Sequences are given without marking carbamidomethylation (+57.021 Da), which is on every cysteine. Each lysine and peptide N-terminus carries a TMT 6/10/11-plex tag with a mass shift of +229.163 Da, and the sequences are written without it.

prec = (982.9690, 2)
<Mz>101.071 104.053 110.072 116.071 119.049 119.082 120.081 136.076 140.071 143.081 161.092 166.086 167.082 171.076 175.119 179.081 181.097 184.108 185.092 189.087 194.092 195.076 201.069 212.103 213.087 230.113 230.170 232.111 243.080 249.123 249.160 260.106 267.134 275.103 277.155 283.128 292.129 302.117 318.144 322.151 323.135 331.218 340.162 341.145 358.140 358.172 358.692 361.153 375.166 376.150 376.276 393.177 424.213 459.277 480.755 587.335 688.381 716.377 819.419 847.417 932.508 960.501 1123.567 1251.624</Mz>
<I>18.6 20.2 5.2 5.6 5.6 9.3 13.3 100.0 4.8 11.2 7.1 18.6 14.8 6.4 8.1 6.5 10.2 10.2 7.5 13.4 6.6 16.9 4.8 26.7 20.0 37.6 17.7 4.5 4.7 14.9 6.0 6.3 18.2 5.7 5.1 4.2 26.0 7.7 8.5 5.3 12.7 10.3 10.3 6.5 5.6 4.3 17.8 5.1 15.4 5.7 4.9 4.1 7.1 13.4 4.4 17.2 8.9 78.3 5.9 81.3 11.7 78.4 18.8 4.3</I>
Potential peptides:
- TQQEMLYQTQMSTF, probability 0.99
Modified residues: only the fixed ones; Calculated mass: 1963.9222 Da; Taxon: Mus musculus; Measured neutral mass: 1963.923 Da; Cleavage: one end was not made by the enzyme; Residues whose order the peaks leave open: T9-S12
Annotated peaks: 101.071 -> Q immonium | 104.053 -> M immonium | 120.081 -> F immonium | 136.076 -> Y immonium | 161.092 -> internal-ST-CO | 166.086 -> y_1 | 171.076 -> internal-ST-H2O | 189.087 -> internal-ST | 212.103 -> internal-QT-H2O | 230.113 -> internal-QT | 230.170 -> tag ion | 232.111 -> internal-QM-CO | 249.123 -> y_2-H2O | 249.160 -> internal-LY-CO | 260.106 -> internal-QM | 267.134 -> y_2 | 277.155 -> internal-LY | 292.129 -> internal-YQ | 331.218 -> b_1 | 340.162 -> internal-QTQ-H2O | 358.172 -> internal-QTQ | 361.153 -> internal-TQM | 375.166 -> internal-YQT-H2O | 393.177 -> internal-YQT | 459.277 -> b_2 | 587.335 -> b_3 | 688.381 -> a_4 | 716.377 -> b_4 | 819.419 -> a_5 | 847.417 -> b_5 | 932.508 -> a_6 | 960.501 -> b_6 | 1123.567 -> b_7 | 1251.624 -> b_8

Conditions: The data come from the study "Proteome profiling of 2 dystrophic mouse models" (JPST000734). This one is from Mus musculus. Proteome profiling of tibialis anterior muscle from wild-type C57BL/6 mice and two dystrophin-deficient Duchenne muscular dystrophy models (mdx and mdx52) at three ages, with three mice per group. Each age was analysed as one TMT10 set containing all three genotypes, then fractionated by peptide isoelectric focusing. Conditions of this sample: strain: C57BL/6 background; material: tibialis anterior muscle; health: mixed: healthy and Duchenne muscular dystrophy models; time: 16 weeks of age; multiplexed genotypes: wild type, mdx, mdx52 (3 mice each); fraction: IEF fraction 10. Proteolysis: trypsin. Tandem mass spectra were obtained on Q Exactive by means of HCD fragmentation.